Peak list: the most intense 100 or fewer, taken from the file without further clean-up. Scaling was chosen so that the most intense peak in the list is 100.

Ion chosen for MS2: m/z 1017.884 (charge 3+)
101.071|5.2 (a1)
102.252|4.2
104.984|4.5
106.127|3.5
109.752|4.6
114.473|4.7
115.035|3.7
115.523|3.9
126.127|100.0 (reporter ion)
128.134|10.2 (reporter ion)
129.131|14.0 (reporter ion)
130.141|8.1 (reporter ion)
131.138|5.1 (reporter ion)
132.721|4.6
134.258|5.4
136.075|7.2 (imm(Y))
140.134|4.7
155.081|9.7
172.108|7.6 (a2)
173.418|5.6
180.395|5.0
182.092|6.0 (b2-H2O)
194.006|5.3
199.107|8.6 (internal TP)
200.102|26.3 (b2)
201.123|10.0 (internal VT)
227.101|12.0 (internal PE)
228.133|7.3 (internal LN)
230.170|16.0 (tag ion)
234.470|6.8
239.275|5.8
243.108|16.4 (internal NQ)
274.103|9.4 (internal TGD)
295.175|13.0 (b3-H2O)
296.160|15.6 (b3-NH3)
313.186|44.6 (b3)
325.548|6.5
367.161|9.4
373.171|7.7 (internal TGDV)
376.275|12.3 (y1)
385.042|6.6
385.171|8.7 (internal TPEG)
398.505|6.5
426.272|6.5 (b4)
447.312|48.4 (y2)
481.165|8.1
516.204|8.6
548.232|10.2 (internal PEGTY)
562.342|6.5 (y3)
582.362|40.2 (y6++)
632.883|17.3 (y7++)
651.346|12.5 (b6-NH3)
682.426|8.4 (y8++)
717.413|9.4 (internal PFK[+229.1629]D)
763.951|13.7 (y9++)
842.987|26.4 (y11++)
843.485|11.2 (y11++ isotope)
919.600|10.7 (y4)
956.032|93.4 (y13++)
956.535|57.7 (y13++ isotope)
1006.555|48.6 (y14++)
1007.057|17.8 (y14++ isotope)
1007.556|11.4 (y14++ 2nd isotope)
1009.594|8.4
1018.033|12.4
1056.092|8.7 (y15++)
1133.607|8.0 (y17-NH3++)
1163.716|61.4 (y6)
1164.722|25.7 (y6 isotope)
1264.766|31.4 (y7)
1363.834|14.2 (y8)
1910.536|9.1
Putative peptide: QALLNQTGDVTPEGTYVTPFK[+229.1629]DAK[+229.1629] - 99%
PTMs: a TMT 6/10/11-plex tag on K21 and a TMT 6/10/11-plex tag on K24; Molecular formula: C131[13C]8H221N31[15N]2O43; Share of listed intensity explained: 86%; Backbone bonds with an ion: 15 of 23; From protein: Acyl-coenzyme A oxidase (ACOX3, A0ABI7Z2U2); Position in protein: 271-294; Neutral mass: 3050.630 Da; Residues whose order the peaks leave open: Q1-A2, N5-D9, P12-E13, G14-T15, P19-F20

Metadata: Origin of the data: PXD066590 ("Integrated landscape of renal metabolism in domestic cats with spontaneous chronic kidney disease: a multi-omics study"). The sample analysed here came from Felis catus. The study profiles metabolic reprogramming in the kidneys of domestic cats with spontaneous chronic kidney disease, comparing healthy controls, early-stage (IRIS 1/2) and late-stage (IRIS 3/4) CKD. Renal cortex and medulla proteomes were measured with TMT 6-plex multiplexing, with pooled reference channels in every set, alongside serum metabolomics and tissue RNA-seq. Sample conditions: material: kidney cortex. The proteins were cleaved with trypsin. Instrument = Orbitrap Fusion Lumos.